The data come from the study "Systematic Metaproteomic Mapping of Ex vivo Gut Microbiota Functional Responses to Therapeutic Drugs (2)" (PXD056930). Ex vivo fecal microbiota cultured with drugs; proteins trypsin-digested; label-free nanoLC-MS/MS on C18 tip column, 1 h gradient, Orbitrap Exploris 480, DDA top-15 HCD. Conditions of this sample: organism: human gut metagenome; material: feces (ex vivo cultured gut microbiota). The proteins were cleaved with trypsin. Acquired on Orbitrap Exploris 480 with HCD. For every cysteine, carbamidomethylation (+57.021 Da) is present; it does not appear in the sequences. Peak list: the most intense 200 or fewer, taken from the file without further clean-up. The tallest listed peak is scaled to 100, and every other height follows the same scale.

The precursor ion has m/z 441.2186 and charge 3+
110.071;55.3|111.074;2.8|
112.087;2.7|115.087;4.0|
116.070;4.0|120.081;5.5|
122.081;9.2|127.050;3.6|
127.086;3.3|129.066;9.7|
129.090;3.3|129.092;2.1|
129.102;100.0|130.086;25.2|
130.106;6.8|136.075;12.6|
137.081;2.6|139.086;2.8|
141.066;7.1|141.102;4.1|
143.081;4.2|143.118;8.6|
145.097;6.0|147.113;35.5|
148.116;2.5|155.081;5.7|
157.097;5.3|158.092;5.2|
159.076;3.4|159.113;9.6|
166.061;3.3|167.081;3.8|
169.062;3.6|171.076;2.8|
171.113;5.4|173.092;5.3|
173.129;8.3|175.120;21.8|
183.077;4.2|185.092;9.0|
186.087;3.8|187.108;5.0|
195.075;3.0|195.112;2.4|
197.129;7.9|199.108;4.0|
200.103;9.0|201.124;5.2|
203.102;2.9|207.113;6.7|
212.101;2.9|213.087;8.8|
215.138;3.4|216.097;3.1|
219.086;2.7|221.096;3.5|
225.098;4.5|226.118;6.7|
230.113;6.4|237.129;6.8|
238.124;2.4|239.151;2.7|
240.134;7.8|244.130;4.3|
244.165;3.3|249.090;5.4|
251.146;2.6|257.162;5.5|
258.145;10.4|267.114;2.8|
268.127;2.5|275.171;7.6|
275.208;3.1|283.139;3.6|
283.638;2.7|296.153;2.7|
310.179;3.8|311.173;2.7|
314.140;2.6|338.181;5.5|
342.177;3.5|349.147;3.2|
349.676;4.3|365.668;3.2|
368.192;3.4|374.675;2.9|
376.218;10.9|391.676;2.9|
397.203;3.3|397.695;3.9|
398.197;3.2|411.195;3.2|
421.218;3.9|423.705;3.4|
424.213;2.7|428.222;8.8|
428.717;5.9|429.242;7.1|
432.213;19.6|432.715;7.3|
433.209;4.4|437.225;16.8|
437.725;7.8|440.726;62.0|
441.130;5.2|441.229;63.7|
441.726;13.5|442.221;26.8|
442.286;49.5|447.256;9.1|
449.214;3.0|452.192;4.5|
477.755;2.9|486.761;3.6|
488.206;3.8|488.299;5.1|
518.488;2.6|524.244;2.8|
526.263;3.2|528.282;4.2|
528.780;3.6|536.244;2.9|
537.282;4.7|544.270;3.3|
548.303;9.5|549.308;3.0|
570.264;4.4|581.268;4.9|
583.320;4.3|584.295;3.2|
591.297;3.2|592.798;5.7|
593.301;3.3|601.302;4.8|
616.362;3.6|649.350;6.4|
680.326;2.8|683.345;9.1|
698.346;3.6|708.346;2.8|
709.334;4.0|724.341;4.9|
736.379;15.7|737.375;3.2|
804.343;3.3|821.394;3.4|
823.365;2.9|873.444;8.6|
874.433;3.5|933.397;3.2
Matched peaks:
mz,ion
147.113,y1+
275.171,y2+
376.218,y3+
447.256,y4+
548.303,y5+
649.350,y6+
736.379,y7+
873.444,y8+
437.225,y8++
486.761,y9++
537.282,y10++
249.090,b2+
524.244,b10++
129.102,y1-H2O+
130.086,y1-NH3+
257.162,y2-H2O+
258.145,y2-NH3+
429.242,y4-H2O+
428.222,y8-H2O++
477.755,y9-H2O++
528.282,y10-H2O++
185.092,b2-CH4SO+
221.096,a2+
338.181,internal TVH
110.071,imm. H
111.074,imm. H isotope
130.106,y1-H2O+ isotope
148.116,y1+ isotope
437.725,y8++ isotope
528.780,y10-H2O++ isotope
549.308,y5+ isotope
Peptide call: M[Oxidation]TTVHSTTATQK (prob. 99%)
Mods: oxidation on M1
Elemental formula: C53H92N16O21S
Monoisotopic mass: 1320.6344 Da
Share of listed intensity explained: 35%
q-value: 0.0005
Specificity: one end was not made by the enzyme
Order not shown by the fragments: M1-T2